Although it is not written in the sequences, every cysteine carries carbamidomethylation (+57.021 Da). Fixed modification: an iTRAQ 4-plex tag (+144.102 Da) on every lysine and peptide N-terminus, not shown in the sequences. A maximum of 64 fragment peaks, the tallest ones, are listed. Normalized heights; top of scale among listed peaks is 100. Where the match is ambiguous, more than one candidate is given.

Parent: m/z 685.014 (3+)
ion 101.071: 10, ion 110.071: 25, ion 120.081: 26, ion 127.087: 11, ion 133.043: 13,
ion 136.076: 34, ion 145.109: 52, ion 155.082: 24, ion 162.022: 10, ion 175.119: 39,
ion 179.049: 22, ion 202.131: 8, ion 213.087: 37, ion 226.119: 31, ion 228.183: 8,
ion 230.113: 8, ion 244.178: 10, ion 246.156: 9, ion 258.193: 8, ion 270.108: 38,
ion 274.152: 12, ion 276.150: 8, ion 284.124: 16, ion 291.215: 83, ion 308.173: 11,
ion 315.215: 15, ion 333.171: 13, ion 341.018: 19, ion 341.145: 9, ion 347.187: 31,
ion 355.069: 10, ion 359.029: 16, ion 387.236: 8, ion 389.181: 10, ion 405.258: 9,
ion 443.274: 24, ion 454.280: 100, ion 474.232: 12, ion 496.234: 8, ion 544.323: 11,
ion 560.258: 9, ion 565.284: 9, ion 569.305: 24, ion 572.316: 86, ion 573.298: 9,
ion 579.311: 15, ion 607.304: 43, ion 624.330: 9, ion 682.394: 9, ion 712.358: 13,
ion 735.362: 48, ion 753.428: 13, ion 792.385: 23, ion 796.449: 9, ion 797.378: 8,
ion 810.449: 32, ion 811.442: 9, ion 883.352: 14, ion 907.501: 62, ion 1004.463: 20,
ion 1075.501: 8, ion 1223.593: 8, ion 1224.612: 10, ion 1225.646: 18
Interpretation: MAPYQGPDAAPGALDYK, 0.99
Modified residues: only the fixed ones
Intensity explained: 53%
Bond coverage: 14 of 16
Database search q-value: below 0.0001
Species: Mus musculus
Order not fixed by the main ion series: P3-Y4, P7-D8
Fragment ions: {"y2": 454.280, "y1": 291.215, "y7": 907.501, "whole tag": 145.109, "b5": 735.362, "b4": 607.304, "int. GPD": 270.108, "imm Y": 136.076, "y6": 810.449, "int. APG": 226.119, "b2": 347.187, "y3": 569.305, "b6": 792.385, "b8": 1004.463, "int. PDA": 284.124, "a4": 579.311, "y5": 753.428, "imm Q": 101.071, "int. PYQ": 389.181, "int. GPDA": 341.145, "y4": 682.394, "b9": 1075.501, "b1": 276.150}

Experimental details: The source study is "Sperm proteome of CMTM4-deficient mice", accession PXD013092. Source species: Mus musculus. Sample details: material: sperm; itraq mix: Cmtm4 knockout and wild type. Proteins were cut into peptides with trypsin. Source instrument: Q Exactive.